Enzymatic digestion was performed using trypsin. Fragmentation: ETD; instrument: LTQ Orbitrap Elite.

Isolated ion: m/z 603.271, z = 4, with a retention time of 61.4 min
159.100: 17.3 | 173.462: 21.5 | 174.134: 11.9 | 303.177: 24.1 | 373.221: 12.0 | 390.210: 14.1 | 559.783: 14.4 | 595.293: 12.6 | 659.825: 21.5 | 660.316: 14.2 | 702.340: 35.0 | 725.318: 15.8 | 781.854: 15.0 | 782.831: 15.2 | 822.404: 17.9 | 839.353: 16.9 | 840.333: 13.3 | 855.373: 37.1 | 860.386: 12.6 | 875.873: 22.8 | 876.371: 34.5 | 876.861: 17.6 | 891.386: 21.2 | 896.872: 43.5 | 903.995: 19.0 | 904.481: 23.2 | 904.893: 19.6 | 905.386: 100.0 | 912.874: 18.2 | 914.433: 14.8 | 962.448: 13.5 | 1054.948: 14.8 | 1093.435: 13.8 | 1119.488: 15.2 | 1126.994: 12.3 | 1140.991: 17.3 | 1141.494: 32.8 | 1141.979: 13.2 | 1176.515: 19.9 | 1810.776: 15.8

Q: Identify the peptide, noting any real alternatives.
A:
#1 RESVVSGDDRAEEDM(ox)DDVLEK (confidence 99%)

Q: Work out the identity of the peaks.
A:
855.373 → c15++
702.340 → z6+
1141.494 → c20++ M+1
303.177 → c2+
659.825 → c12++
912.874 → c16++
1140.991 → c20++
725.318 → z12++
782.831 → z13++
1119.488 → z20++
781.854 → c14++
1054.948 → z19++
559.783 → c10++
390.210 → c3+
1093.435 → z9+
962.448 → c9+
840.333 → z14++
595.293 → c11++
373.221 → z3+
174.134 → c1+

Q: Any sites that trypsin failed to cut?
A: The missed-cleavage count is 2, with no cut after R1 and R10.